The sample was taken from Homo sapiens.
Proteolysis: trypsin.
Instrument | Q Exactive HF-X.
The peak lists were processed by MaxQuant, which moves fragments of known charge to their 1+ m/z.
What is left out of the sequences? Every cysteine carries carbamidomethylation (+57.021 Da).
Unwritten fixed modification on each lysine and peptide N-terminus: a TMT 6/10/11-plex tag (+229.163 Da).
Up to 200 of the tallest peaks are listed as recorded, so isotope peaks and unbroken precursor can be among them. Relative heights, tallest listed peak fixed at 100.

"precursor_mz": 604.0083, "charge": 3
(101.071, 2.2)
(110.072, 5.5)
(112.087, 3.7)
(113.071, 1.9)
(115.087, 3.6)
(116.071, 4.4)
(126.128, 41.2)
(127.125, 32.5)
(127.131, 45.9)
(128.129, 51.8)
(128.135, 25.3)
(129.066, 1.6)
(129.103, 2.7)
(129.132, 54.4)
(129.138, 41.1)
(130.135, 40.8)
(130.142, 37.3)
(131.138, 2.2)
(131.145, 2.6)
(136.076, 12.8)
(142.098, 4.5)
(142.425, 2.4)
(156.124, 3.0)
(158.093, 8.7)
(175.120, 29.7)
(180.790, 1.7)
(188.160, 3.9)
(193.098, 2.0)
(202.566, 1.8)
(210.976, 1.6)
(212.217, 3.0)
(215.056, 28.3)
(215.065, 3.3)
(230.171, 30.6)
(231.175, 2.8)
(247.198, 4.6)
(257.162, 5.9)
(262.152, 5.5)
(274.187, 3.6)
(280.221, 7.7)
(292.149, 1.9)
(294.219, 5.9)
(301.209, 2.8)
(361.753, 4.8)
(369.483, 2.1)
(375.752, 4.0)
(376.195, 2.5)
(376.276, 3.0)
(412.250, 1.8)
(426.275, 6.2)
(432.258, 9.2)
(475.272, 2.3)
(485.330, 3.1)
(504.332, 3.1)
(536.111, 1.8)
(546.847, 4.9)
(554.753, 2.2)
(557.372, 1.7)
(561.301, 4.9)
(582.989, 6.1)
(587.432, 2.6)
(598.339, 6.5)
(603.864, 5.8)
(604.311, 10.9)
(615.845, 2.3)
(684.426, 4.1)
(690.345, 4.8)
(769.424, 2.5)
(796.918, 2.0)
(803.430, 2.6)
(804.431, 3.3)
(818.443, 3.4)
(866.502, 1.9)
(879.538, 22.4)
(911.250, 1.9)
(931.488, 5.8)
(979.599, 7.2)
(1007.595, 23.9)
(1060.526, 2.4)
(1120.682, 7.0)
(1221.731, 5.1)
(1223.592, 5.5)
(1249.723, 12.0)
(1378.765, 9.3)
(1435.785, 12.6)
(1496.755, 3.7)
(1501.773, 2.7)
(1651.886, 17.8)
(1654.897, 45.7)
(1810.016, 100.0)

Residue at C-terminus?
R, that is, arginine.

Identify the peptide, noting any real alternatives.
KYEQIEEGTVR
Certainty: confident
Other contenders: none found

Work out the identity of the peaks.
- imm(Q), 101.071
- imm(R-17), 112.087
- tag reporter, 126.128
- tag reporter, 127.125
- tag reporter, 127.131
- tag reporter, 128.129
- tag reporter, 128.135
- tag reporter, 129.132
- tag reporter, 129.138
- tag reporter, 130.135
- tag reporter, 130.142
- tag reporter, 131.138
- tag reporter, 131.145
- imm(Y), 136.076
- y1-17, 158.093
- y1, 175.120
- tag ion, 230.171
- tag ion isotope, 231.175
- y2-17, 257.162
- y2, 274.187
- b1^2, 294.219
- b2^2, 375.752
- y4, 432.258
- y5, 561.301
- b1, 587.432
- parent-17^3, 598.339
- y6, 690.345
- y7, 803.430
- b3, 879.538
- y8, 931.488
- a4, 979.599
- b4, 1007.595
- y9, 1060.526
- b5, 1120.682
- a6, 1221.731
- y10, 1223.592
- b6, 1249.723
- b7, 1378.765
- b8, 1435.785
- parent, 1810.016

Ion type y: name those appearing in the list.
y1, y2, y4, y5, y6, y7, y8, y9 and y10.

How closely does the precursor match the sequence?
A theoretical m/z of 604.0085 puts the error at -0.4 ppm.

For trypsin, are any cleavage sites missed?
1; cleavage was missed after K1.

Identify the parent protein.
Obscurin-like protein 1 (OBSL1, O75147), residues 385 to 395.